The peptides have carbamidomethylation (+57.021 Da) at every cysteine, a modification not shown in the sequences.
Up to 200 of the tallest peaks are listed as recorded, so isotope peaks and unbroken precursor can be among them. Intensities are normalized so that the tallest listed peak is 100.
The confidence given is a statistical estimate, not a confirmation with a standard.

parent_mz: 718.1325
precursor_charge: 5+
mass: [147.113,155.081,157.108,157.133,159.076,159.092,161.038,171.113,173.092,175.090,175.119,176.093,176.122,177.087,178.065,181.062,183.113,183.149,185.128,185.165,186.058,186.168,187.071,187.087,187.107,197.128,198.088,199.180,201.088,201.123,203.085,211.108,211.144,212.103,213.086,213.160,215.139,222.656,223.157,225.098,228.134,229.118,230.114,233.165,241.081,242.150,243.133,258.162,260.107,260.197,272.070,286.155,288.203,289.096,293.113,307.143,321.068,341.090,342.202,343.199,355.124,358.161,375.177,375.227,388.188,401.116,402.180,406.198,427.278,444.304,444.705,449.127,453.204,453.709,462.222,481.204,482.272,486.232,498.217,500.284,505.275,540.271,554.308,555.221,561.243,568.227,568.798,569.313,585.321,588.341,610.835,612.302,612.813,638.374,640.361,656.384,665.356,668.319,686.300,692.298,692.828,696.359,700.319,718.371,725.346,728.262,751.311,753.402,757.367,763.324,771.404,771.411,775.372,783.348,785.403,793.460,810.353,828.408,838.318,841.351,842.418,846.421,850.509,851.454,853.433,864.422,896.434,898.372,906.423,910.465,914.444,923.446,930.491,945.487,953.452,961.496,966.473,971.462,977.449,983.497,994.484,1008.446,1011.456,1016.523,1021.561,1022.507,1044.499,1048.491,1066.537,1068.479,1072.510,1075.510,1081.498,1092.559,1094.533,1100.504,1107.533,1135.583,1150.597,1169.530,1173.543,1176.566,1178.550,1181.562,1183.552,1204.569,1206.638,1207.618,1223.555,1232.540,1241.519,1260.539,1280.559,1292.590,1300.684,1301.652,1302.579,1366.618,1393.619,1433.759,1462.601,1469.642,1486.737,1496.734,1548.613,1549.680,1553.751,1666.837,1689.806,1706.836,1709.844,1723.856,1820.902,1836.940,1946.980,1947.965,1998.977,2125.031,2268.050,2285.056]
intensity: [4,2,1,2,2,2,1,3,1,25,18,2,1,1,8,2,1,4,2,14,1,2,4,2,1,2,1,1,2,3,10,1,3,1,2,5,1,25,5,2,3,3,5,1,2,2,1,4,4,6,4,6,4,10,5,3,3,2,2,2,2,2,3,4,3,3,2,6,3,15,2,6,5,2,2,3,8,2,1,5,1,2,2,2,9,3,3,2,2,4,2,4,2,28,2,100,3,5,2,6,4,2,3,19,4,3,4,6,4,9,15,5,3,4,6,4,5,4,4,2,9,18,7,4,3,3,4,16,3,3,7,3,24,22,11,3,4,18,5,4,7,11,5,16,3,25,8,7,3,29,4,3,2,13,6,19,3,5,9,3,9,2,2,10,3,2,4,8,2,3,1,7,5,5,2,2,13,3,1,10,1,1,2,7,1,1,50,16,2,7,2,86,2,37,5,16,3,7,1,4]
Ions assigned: y(5)+ 656.384; y(15)+ 1723.856; y(13)+ 1553.751; y(16)+ 1836.940; y(5)-H2O+ 638.374; a(2)+ 175.090; y(3)++ 222.656; y(1)+ 175.119; y(14)+ 1666.837; y(17)-NH3+ 1947.965; y(3)+ 444.304; b(12)+ 1302.579; b(18)-H2O++ 1008.446; int(CQ) 289.096; b(2)+ 203.085; b(7)+ 763.324; b(11)+ 1173.543; int(PDLR) 482.272; b(10)+ 1044.499; y(12)+ 1496.734; y(18)+ 2125.031; y(15)-NH3+ 1706.836; int(CCQ) 449.127; y(6)-H2O+ 753.402; y(3)++ isotope 223.157; y(17)-H2O+ 1946.980; y(6)+ 771.411; y(19)+ 2285.056; int(PL-CO) 183.149; b(3)+ 260.107; int(GE) 187.071; int(ID-CO) 201.123; int(HIDD) 481.204; y(3)-NH3+ 427.278; int(CC) 321.068; y(9)++ 568.798; y(11)-NH3+ 1366.618; int(PL) 211.144; y(15)-H2O++ 853.433; int(LG) 171.113; int(ID) 229.118; int(GLG) 228.134; y(16)-NH3++ 910.465; int(AE) 201.088; a(2)+ isotope 176.093; int(LA) 185.128; int(QL) 242.150; int(CQL) 402.180; int(DP) 213.086; int(LA-CO) 157.133; int(GE-CO) 159.076; int(SH) 225.098; int(AE-CO) 173.092; y(19)-NH3+ 2268.050; b(13)+ 1462.601; int(LCSH) 498.217; y(1)-H2O+ 157.108; y(1)+ isotope 176.122
Matches:
1. AMGESMRPLAEECCQLGLGLCSHIDDPDLRR (confidence 99%)
PTMs: only the fixed ones
Calculated mass: 3585.6255 Da
Precursor error: +0.2 ppm
Cleavages seen: 17 of 30
Residues whose order the peaks leave open: A1-M2, E4-R7, P8-A10, C14-Q15, L20-S22, H23-D25, P27-D28, L29-R30

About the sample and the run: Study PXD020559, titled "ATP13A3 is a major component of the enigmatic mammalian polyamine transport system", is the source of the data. The sample was prepared from Cricetulus griseus. Proteins were digested with trypsin. Acquired on Q Exactive HF. Processing: isotope clusters collapsed and converted to charge 1; other peaks left as measured.